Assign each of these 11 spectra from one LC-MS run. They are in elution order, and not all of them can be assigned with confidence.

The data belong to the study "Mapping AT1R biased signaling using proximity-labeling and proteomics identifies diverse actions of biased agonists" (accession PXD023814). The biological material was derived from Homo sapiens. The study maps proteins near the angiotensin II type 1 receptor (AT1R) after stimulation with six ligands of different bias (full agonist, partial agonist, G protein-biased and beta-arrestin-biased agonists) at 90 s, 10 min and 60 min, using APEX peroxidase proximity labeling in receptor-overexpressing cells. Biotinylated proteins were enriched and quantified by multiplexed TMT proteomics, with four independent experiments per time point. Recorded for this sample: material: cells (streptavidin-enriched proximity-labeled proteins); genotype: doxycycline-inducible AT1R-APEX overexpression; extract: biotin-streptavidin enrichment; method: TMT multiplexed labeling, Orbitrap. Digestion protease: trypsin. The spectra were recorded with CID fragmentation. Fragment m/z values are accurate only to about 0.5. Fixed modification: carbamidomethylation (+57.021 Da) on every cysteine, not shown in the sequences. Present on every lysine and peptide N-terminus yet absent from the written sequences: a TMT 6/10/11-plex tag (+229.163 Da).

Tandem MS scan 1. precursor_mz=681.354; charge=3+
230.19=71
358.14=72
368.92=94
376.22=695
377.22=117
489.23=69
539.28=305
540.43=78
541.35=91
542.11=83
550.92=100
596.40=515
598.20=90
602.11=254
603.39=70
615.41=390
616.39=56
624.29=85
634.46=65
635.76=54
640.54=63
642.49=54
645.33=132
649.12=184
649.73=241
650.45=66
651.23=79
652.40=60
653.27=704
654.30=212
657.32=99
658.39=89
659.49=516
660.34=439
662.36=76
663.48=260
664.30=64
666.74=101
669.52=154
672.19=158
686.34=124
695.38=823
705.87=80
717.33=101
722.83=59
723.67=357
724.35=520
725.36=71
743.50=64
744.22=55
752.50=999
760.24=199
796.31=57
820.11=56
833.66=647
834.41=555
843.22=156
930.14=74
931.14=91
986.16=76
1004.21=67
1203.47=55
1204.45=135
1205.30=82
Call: NLAEDASSTEAAGGYK - confident, 99%
Order taken from the database: N1-E4, A6-E10
What each peak is: y1-H2O 358.14; y1 376.22; y1 13C 377.22; y2 539.28; y2 13C 540.43; b9-H2O++ 550.92; y3 596.40; b10-H2O++ 615.41; b10++ 624.29; y11++ 635.76; y4 653.27; y4 13C 654.30; b4 657.32; b11++ 659.49; b12-H2O++ 686.34; b12++ 695.38; b13++ 723.67; y5 724.35; y5 13C 725.36; b14++ 752.50; b15++ 833.66

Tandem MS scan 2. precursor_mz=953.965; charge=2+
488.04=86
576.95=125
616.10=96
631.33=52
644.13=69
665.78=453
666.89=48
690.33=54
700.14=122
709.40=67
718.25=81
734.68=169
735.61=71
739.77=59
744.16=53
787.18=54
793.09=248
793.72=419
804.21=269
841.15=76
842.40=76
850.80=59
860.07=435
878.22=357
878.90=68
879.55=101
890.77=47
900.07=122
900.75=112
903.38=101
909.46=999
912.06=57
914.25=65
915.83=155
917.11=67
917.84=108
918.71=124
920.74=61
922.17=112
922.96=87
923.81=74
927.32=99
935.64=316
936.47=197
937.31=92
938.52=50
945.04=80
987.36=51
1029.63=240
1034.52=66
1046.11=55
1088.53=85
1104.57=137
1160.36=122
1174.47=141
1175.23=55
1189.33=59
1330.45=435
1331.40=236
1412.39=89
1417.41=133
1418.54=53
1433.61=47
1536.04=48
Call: AACVSCPAQGVSSVDVA - confident, 99%
Order taken from the database: A1-V4, P7-Q9, G10-V11, S13-A17
What each peak is: y6 576.95; b4 631.33; a5 690.33; b5-H2O 700.14; b5 718.25; b6-H2O 860.07; b6 878.22; y10-H2O 914.25; p-H2O++ 945.04; b9 1174.47; y12 1189.33; b11 1330.45; b11 13C 1331.40; b12 1417.41; b12 13C 1418.54

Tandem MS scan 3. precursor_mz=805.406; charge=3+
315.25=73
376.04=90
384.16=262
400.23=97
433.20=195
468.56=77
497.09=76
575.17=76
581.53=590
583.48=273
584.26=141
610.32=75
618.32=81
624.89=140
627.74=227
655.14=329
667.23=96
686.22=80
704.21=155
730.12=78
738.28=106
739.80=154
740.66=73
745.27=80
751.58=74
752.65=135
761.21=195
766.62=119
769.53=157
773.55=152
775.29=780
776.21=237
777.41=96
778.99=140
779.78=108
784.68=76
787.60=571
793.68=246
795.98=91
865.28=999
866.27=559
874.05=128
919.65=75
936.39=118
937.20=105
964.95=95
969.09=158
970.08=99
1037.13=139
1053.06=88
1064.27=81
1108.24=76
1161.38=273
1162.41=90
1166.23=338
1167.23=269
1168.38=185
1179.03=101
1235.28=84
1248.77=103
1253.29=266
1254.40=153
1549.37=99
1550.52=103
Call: DCEYQQISPGAAPLPASPGAR - probable, 90%
Order taken from the database: D1-Q5, Q6-I7, P13-L14, P15-R21
What each peak is: y9++ 433.20; y10++ 468.56; y13++ 581.53; y14++ 624.89; y7 655.14; b10++ 704.21; b11++ 739.80; y16++ 745.27; b12++ 775.29; y9 865.28; y9 13C 866.27; b15-H2O++ 919.65; y10 936.39; y12 1064.27; y13 1161.38; y13 13C 1162.41; b7 1166.23; b7 13C 1167.23; b8-H2O 1235.28; b8 1253.29; b8 13C 1254.40; b12 1549.37; b12 13C 1550.52

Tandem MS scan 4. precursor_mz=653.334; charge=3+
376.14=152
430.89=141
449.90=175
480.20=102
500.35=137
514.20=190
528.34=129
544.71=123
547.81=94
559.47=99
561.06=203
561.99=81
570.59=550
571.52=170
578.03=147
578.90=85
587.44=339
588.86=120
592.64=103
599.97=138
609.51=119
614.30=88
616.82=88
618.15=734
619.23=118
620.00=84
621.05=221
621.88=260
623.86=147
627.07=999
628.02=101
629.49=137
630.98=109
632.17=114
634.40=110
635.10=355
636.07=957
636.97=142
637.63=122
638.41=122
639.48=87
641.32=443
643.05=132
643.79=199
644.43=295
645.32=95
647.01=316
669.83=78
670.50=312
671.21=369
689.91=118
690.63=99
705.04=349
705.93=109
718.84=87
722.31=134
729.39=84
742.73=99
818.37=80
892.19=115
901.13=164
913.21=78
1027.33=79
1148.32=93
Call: DSPQQLELLSGPCER - probable, 90%
Order taken from the database: D1-Q5, L6-E7, P12-R15
What each peak is: b7++ 514.20; y4 561.06; y4 13C 561.99; b8++ 570.59; y10++ 587.44; y5 618.15; y5 13C 619.23; b9++ 627.07; b10++ 671.21; y6 705.04; y6 13C 705.93; y7 818.37; y8-H2O 913.21; b7 1027.33

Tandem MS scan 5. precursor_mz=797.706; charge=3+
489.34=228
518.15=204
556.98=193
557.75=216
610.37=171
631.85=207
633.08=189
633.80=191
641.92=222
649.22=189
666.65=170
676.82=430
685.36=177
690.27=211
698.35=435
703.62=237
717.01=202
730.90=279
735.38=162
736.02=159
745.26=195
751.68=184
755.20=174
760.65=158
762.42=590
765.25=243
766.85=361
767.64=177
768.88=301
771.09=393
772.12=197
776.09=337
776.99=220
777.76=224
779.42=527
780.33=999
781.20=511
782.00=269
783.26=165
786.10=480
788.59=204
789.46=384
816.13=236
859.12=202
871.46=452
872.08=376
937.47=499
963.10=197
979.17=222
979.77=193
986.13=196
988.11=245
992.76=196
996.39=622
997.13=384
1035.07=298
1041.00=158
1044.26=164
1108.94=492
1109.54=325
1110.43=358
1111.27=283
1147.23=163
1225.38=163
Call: STFTDSQLGNADM[+15.9949]EMTLER - probable, 95%
Order taken from the database: S1-S6, N10-A11, D12-E14, L17-E18
What each peak is: y4 518.15; y11++ 641.92; y5 649.22; b11++ 676.82; y12++ 698.35; y13++ 762.42; b14++ 872.08; b15++ 937.47; b16++ 988.11; b7 996.39; b18++ 1108.94; b8 1109.54; y10 1225.38

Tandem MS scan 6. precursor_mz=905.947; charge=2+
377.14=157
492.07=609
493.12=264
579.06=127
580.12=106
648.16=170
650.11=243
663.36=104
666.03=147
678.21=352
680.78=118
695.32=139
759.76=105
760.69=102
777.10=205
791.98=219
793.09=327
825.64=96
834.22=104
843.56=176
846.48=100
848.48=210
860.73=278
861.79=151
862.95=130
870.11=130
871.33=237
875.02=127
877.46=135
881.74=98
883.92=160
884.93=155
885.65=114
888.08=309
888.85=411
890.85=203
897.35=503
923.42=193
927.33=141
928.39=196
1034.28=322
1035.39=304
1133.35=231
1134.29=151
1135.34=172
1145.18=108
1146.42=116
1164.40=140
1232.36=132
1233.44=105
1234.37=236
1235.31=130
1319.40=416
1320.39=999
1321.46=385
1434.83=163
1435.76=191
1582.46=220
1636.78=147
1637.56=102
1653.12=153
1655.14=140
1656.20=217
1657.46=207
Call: FDSVNLEEACLER - confident, 99%
Order taken from the database: N5-E7, C10-R13
What each peak is: b1 377.14; b2 492.07; b2 13C 493.12; b3 579.06; y5 648.16; a4 650.11; b4 678.21; y6 777.10; b7 1034.28; y9 1133.35; y9 13C 1134.29; a8 1135.34; b8-NH3 1146.42; y10 1232.36; y10 13C 1233.44; b9 1234.37; b9 13C 1235.31; y11 1319.40

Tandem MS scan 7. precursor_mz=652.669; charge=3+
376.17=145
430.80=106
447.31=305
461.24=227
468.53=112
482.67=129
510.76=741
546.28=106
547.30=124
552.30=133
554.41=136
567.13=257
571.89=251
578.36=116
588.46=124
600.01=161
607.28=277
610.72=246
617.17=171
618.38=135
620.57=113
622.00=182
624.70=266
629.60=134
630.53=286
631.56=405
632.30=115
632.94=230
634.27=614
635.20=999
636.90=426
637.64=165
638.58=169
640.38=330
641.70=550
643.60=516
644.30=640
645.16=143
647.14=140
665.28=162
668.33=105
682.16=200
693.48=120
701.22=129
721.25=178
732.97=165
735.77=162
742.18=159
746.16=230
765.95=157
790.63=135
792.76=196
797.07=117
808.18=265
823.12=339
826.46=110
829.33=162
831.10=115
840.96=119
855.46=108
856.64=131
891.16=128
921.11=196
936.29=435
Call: ADYDNLVLDYEQLR - probable, 90%
Order taken from the database: A1-D4, L6-V7, Y10-R14
What each peak is: y7++ 468.53; b7++ 510.76; b8++ 567.13; b9++ 624.70; y10++ 631.56; b5 808.18; y6 823.12; y7 936.29

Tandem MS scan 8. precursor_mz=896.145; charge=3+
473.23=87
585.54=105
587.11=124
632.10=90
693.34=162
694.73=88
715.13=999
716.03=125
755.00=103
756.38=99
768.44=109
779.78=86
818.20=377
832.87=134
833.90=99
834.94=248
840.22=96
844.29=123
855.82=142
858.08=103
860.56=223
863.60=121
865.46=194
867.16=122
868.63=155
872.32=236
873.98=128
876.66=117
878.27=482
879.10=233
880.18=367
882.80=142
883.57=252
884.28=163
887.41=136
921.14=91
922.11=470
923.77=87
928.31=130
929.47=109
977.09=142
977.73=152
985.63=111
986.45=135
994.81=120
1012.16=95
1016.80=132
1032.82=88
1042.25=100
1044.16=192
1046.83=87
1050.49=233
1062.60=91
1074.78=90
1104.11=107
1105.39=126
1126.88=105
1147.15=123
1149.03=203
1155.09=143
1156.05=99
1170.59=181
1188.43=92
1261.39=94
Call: NLADATIEINTDDNLEPELK - possible, 60%; else none of these - possible, 40%
What each peak is: y4 715.13; y4 13C 716.03; b14++ 865.46; y13++ 880.18; b15++ 922.11; b16++ 986.45; b9 1170.59

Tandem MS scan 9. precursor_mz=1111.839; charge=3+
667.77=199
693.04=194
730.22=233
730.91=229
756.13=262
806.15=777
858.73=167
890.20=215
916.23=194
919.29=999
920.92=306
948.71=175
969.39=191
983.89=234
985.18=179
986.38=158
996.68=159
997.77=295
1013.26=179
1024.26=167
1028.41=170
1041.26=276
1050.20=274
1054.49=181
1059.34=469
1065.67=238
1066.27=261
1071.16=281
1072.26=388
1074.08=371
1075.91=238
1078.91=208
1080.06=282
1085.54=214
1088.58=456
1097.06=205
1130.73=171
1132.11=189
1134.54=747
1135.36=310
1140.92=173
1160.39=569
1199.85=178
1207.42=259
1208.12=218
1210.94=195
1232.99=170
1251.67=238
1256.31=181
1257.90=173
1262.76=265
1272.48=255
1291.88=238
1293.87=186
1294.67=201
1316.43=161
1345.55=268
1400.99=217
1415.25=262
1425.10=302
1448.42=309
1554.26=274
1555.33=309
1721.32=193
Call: LEEEPSASSPQYACDFNLFLEDSADNR - probable, 90%
Order taken from the database: L1-E4, P5-A7, S9-P10, Q11-A13, D15-L18, E21-R27
What each peak is: b4 730.22; y7 806.15; y14++ 858.73; b14++ 890.20; y8 919.29; b7 985.18; y9 1066.27; b8 1072.26; b18++ 1134.54; b19++ 1208.12; b10 1256.31; y13 1555.33

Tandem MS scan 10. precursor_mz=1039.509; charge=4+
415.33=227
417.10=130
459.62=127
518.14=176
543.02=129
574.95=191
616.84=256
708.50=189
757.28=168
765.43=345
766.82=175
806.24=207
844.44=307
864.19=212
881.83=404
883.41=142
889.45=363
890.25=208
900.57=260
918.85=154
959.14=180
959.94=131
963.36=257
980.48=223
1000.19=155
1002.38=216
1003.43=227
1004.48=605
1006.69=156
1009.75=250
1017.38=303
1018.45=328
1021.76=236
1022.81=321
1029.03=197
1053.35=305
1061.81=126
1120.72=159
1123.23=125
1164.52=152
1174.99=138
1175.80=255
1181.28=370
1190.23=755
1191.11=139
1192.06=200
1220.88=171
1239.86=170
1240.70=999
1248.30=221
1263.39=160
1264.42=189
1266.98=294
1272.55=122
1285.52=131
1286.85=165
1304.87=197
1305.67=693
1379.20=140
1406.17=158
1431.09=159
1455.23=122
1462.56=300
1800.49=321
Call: ANPPPVLVNTDSLETPTYVNGTDADYEYEEITLER - probable, 90%
Order taken from the database: A1-N2, P3-V8, N9-T10, D11-L13, T15-D25, E27-Y28, E29-I31, L33-R35
What each peak is: b2 415.33; y3 417.10; y4 518.14; y7 889.45; y7 13C 890.25; b7-H2O 900.57; b8 1017.38; y9-NH3 1164.52; y9 1181.28; y21++ 1239.86; y22++ 1304.87; b25++ 1406.17; y25++ 1462.56

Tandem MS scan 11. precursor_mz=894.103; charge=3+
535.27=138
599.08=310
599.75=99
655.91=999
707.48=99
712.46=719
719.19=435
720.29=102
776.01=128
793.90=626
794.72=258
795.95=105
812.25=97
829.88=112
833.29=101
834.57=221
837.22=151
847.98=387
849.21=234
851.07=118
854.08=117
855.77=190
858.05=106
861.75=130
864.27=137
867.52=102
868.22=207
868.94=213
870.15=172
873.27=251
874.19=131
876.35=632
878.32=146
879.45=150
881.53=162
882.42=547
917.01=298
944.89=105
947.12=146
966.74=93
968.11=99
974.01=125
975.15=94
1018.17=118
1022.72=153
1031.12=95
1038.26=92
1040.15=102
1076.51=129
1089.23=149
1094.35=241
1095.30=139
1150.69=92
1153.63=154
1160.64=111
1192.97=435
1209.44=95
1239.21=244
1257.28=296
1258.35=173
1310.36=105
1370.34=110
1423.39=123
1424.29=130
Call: LEGDDNPVQLIYFVEDQDGER - probable, 90%
Order taken from the database: L1-G3, D4-N6, V8-L10, D16-R21
What each peak is: b10++ 655.91; b11++ 712.46; y6 719.19; y6 13C 720.29; b12++ 793.90; y14++ 855.77; b13++ 867.52; b6 873.27; b6 13C 874.19; b14++ 917.01; y18++ 1076.51; y9 1094.35; y9 13C 1095.30; b18++ or y20-H2O++ 1160.64